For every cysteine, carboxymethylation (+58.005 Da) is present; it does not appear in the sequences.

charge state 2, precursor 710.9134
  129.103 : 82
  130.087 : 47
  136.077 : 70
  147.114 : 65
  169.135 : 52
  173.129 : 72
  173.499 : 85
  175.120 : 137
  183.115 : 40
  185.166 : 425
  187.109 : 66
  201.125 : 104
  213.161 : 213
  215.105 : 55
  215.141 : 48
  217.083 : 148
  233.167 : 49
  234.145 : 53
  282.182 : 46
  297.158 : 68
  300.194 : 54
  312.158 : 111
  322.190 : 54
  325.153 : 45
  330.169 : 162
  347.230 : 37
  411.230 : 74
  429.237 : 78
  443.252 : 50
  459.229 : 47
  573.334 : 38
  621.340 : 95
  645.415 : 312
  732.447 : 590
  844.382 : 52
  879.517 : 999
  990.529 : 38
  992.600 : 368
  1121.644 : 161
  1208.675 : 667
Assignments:
175.120  y1 +R
322.190  y2 +F
645.415  y5 +PLL
732.447  y6 +S
879.517  y7 +F
992.600  y8 +L
1121.644  y9 +E
1208.675  y10 +S
213.161  b2 +VL
300.194  b3 +S
429.237  b4 +E
282.182  b3-18
411.230  b4-18
185.166  a2
173.129  internal-LS-28
183.115  internal-LS-18
201.125  internal-LS
217.083  internal-SE
312.158  internal-LSE-18
330.169  internal-LSE
443.252  internal-LSEL
Sequences that fit:
1. VLSELFSPLLFR (99%)
Modifications: none | Formula: C69H109N15O17 | Calculated mass: 1419.8126 Da | Share of listed intensity explained: 82% | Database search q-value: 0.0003 | Order taken from the database: V1-L2, P8-L10

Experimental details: Sampled organism(s): Sus scrofa. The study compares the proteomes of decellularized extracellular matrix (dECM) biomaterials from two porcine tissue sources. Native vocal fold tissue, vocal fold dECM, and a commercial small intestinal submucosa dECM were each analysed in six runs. Conditions of this sample: material: small intestinal submucosa; treatment: decellularized (commercial). Digestion protease: trypsin. Which instrument? Orbitrap Fusion.